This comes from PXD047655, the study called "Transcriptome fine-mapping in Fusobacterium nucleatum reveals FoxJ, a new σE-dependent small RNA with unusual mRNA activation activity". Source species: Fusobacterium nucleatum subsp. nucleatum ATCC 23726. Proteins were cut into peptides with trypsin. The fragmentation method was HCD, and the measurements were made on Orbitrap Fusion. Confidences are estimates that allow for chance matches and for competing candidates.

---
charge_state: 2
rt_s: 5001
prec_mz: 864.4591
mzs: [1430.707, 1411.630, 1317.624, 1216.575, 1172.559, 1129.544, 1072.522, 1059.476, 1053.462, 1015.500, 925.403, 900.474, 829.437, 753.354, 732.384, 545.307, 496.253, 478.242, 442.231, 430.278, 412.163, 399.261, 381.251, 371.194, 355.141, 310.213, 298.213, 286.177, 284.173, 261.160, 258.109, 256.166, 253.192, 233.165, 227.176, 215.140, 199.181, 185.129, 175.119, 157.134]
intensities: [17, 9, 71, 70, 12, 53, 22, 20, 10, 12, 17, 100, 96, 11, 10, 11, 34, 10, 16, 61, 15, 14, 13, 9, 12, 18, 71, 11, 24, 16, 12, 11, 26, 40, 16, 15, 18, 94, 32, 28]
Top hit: LAILTSGGDAPGMNAAIR (0.99)
Modified residues: none | Formula: C73H126N22O24S | Cleavages seen: 12 of 17 | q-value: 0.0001 | Protein: ATP-dependent 6-phosphofructokinase (pfkA, Q8RG98) | Residues: 5-22 | Taxon: Fusobacterium nucleatum | Order not fixed by the main ion series: L1-A2, G12-N14, A15-I17
Labelled peaks:
m/z 175.12: y1
m/z 430.28: y4
m/z 732.38: y7
m/z 829.44: y8
m/z 900.47: y9
m/z 1015.50: y10
m/z 1072.52: y11
m/z 1129.54: y12
m/z 1216.58: y13
m/z 1317.62: y14
m/z 1430.71: y15
m/z 185.13: b2
m/z 298.21: b3
m/z 442.23: y9-NH3²⁺
m/z 157.13: a2
m/z 199.18: internal IL-CO
m/z 215.14: internal LT
m/z 227.18: internal IL
m/z 256.17: internal AAI
m/z 399.26: internal AILT